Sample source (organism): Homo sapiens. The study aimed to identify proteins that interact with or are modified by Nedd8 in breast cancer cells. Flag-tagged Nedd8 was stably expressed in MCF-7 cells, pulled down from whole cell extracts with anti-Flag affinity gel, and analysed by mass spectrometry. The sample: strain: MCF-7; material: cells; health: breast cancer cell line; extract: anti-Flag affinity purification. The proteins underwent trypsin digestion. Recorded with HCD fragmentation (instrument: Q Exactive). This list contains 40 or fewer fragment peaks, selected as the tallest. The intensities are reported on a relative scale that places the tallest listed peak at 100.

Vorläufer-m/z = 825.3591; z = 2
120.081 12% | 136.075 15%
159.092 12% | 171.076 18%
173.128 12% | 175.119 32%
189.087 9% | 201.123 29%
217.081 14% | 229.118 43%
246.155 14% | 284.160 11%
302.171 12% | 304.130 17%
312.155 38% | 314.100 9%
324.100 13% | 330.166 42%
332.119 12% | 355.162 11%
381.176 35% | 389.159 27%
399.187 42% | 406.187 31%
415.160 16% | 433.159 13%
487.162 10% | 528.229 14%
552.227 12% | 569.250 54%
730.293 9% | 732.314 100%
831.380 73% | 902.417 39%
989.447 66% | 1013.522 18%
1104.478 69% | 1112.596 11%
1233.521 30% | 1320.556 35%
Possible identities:
1. (fo)-SLTSEDSAVYYC(cam)AR | 0.75
2. S(fo)LTSEDSAVYYC(cam)AR | 0.10
The fragments leave the site open.
Peak labels for the first candidate: 732.314 -> y5; 831.380 -> y6; 1104.478 -> y9; 989.447 -> y8; 569.250 -> y4; 229.118 -> b2; 399.187 -> b4-H2O; 330.166 -> b3; 902.417 -> y7; 312.155 -> b3-H2O; 1320.556 -> y11; 175.119 -> y1; 406.187 -> y3; 1233.521 -> y10; 201.123 -> a2; 389.159 -> y3-NH3; 171.076 -> int(TS-H2O); 136.075 -> immonium Y; 528.229 -> b5-H2O; 246.155 -> y2; 217.081 -> int(SE); 324.100 -> int(YC(cam)); 433.159 -> int(TSED); 302.171 -> a3; 552.227 -> y4-NH3; 487.162 -> int(YYC(cam)); 730.293 -> b7-H2O; 189.087 -> int(TS)